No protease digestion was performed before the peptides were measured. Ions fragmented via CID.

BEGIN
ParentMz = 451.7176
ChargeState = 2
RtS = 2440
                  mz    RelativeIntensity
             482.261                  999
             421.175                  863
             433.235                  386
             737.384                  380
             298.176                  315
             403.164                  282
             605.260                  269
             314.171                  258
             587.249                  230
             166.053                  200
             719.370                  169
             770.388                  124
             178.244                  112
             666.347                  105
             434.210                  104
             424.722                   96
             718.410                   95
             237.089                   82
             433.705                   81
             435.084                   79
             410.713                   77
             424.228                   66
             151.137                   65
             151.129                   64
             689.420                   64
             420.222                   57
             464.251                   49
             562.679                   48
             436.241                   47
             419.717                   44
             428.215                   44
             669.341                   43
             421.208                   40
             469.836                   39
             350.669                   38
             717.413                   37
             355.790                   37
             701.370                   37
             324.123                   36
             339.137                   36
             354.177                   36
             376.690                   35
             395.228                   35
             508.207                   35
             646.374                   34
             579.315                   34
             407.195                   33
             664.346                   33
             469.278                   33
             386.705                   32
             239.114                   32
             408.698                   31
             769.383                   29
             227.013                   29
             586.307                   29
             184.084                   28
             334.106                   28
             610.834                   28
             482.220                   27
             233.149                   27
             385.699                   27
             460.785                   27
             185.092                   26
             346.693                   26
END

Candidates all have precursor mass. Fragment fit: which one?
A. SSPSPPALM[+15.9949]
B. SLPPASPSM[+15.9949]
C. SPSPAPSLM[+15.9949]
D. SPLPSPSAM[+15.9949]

D fits best.

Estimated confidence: confident, 99%
Interpreted peaks: y1 at 166.053; b2 at 185.092; y2 at 237.089; b3 at 298.176; y3 at 324.123; b4 at 395.228; y4-H2O at 403.164; precursor-CH4SO++ at 419.717; y4 at 421.175; b5-H2O at 464.251; b5 at 482.261; y5 at 508.207; b6 at 579.315; y6-H2O at 587.249; y6 at 605.260; b7 at 666.347; b8-H2O at 719.370; b8 at 737.384